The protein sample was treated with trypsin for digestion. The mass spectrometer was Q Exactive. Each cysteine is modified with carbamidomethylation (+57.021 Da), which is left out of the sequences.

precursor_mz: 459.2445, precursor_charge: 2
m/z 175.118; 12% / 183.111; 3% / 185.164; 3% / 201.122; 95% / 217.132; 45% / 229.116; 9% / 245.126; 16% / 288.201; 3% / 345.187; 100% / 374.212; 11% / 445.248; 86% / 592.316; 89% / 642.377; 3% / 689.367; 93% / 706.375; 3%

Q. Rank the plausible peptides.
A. DLPFAQAR
Certainty: 98%

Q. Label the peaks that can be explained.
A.
175.118 → y1
201.122 → a2
217.132 → int(PF-28)
229.116 → b2
245.126 → int(PF)
345.187 → y6^2
374.212 → y3
445.248 → y4
592.316 → y5
689.367 → y6

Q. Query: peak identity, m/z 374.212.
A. The ion observed at m/z 374.212 is y3. It represents the last 3 residues (QAR), charge 1+.

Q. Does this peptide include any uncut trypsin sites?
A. Zero.